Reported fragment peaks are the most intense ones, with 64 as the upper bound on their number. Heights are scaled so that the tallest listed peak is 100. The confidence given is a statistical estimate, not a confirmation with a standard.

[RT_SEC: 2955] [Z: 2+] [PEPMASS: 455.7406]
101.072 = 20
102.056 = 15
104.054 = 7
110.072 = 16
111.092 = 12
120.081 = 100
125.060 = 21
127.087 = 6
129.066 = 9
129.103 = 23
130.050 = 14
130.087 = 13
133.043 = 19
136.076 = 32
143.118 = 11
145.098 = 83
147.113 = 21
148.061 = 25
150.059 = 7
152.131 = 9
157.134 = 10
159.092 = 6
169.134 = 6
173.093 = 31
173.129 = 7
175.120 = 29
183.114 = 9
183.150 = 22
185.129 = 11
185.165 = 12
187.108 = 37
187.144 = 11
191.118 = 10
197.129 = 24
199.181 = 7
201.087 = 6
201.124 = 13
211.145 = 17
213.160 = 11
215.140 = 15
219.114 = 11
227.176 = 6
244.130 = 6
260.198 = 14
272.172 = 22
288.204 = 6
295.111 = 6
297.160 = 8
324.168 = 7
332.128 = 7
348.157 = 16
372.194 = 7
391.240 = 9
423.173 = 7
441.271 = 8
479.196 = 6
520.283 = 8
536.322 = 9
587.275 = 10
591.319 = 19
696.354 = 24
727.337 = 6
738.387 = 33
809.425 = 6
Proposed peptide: TAFAEMLK
Est. probability: 99%
Mods: none
Formula: C41H67N9O12S
Precursor error: +4.0 ppm
Explained intensity: 40%
Backbone bonds with an ion: 7 of 7
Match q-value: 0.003
Source protein: Tropomodulin-3 (TMOD3, Q9NYL9)
Organism: Homo sapiens
Measured neutral mass: 909.467 Da
Termini: one end was not made by the enzyme
Stretches of unproven order: none
Interpreted peaks: 102.06 is E immonium, 104.05 is M immonium, 120.08 is F immonium, 129.10 is y(1)-H2O, 130.09 is y(1)-NH3, 145.10 is a(2), 147.11 is y(1), 173.09 is b(2), 260.20 is y(2), 332.13 is AEM internal, 348.16 is FAE internal, 391.24 is y(3), 479.20 is FAEM internal, 520.28 is y(4), 591.32 is y(5), 738.39 is y(6), 809.43 is y(7)

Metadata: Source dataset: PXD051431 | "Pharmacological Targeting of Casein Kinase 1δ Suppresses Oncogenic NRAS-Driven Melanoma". Taxonomy: Homo sapiens. Cleavage enzyme: trypsin. Fragmentation: HCD; instrument: Q Exactive.